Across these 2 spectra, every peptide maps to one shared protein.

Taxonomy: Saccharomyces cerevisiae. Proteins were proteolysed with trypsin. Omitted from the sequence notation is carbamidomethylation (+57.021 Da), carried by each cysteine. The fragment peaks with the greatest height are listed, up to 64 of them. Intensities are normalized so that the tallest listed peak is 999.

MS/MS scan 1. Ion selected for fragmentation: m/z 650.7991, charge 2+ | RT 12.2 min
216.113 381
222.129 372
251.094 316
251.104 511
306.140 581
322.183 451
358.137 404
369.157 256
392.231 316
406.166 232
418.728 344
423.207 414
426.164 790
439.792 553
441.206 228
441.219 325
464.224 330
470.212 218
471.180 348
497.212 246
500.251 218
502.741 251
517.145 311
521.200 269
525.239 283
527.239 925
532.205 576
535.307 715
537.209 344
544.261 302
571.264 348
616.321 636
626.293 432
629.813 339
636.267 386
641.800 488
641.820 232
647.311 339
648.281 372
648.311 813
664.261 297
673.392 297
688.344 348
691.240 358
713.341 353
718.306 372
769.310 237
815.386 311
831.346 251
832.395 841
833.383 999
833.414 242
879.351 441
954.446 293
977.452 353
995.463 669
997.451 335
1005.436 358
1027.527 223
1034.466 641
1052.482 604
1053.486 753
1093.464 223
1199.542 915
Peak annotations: y4 500.25, y5 647.31, y7 832.40, y8 995.46, y9 1052.48, y10 1199.54, b3 306.14, y8-18 977.45, y9-18 1034.47, b6-18 636.27, p-18^2 641.80, GQFH internal 470.21, y9 M+1 1053.49
Call: TFGYGQFHTDK
Match probability: 99%

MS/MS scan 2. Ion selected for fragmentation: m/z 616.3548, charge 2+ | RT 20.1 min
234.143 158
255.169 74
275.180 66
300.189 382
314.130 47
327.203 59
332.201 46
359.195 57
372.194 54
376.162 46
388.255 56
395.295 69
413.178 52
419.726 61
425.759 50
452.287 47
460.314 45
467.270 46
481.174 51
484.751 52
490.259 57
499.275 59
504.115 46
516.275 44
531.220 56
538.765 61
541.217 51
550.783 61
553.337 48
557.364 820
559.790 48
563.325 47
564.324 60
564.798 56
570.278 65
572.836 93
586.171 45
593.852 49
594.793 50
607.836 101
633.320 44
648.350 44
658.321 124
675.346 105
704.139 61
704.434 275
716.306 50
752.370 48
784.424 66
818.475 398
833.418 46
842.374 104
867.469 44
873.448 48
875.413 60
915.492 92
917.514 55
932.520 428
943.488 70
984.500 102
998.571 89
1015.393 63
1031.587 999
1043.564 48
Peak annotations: y2 234.14, y4 460.31, y5 557.36, y6 704.43, y7 818.48, y8 932.52, y9 1031.59, y10^2 572.84, b3 300.19, b6 675.35, b9 998.57, y8-17 915.49, y10-17^2 564.32, b6-17 658.32, b8-18 867.47, p-17^2 607.84, IVN internal 327.20, NNF internal 376.16
Call: SIVNNFPLISK
Match probability: 99%

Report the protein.
Killer toxin-resistance protein 5 (KRE5, P22023).

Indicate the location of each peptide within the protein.
SIVNNFPLISK (297-307), TFGYGQFHTDK (1018-1028).

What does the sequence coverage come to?
Coverage = 22/1365 residues = 2%.